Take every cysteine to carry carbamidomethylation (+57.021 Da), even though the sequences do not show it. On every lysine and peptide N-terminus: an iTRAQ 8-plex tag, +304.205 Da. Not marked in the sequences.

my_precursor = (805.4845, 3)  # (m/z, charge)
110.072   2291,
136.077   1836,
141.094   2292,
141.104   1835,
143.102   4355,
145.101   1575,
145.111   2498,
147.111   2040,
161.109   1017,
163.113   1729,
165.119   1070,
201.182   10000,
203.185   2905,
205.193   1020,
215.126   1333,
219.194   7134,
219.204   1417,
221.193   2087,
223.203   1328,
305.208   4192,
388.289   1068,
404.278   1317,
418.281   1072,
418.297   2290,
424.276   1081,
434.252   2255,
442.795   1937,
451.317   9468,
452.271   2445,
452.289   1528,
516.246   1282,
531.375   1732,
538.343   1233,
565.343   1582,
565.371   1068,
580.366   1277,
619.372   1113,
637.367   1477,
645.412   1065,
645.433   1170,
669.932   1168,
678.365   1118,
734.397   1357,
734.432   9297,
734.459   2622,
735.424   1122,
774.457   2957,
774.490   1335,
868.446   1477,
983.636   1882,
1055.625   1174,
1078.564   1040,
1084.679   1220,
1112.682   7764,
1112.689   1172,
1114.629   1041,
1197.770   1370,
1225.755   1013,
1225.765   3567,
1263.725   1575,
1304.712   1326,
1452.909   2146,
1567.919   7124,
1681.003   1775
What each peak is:
y1 +K: 451.317
y4 +PAD: 734.432
b1 +F: 452.289
b2++ +K: 442.795
b3 +V: 983.636
b4 +E: 1112.689
b5 +I: 1225.765
b6++ +I: 669.932
b7 +N: 1452.909
b8 +D: 1567.919
b9 +L: 1681.003
y3-H2O: 619.372
a5: 1197.770
First choice: FKVEIINDLPADK (confidence 99%)
Mods: only the fixed ones
Error: -1.3 ppm
Explained intensity: 29%
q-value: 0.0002
Order not fixed by the main ion series: P10-D12

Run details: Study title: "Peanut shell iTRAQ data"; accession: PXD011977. The biological source of the sample is Arachis hypogaea. The sample: run type: fraction series; material: shell; extract: high-pH reversed-phase peptide fraction; itraq channels: mixed treatment conditions. Proteolysis: trypsin. The measurements were made on TripleTOF 5600.